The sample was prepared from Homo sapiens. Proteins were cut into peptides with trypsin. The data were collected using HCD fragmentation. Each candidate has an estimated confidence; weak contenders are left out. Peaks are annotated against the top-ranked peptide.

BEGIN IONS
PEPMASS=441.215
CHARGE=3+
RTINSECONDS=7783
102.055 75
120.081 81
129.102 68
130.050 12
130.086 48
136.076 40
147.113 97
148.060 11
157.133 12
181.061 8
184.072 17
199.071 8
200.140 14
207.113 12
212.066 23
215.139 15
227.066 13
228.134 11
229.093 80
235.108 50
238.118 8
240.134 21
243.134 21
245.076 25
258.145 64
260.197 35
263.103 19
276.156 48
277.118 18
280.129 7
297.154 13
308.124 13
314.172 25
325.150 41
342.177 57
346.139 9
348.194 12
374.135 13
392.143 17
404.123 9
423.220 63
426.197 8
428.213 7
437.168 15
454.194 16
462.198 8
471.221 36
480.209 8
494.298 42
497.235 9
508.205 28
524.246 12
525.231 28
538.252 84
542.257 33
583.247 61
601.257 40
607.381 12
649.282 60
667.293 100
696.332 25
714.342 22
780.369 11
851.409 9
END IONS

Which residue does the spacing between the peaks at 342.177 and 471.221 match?
Gap 129.044: glutamate (E), residue mass 129.043.

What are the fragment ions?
{"y1": 147.113, "y2": 276.156, "y3": 423.220, "y4": 538.252, "y5": 667.293, "y7": 851.409, "b2": 229.093, "b3": 342.177, "b4": 471.221, "b5": 542.257, "y1-H2O": 129.102, "y1-NH3": 130.086, "y2-H2O": 258.145, "y5-H2O": 649.282, "b2-NH3": 212.066, "b3-NH3": 325.150, "b4-NH3": 454.194, "b5-H2O": 524.246, "b5-NH3": 525.231, "int(NL-CO)": 200.140, "int(LE-CO)": 215.139, "int(ED-H2O)": 227.066, "int(NL)": 228.134, "int(DF-CO)": 235.108, "int(LE)": 243.134, "int(ED)": 245.076, "int(DF)": 263.103, "int(FE)": 277.118, "int(LEA)": 314.172, "int(EDF-H2O)": 374.135, "int(EDF)": 392.143, "int(NLEA)": 428.213, "Imm-E": 102.055, "Imm-F": 120.081}

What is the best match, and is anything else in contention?
#1 NNLEALEDFEK, probability 0.99

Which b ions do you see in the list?
b2, b3, b4 and b5.

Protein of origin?
Lipocalin-1 (LCN1, P31025), residues 140 to 150; the same sequence is also encoded elsewhere (other genes: 1).

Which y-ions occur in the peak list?
y1, y2, y3, y4, y5 and y7.

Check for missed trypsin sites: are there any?
No missed cleavages.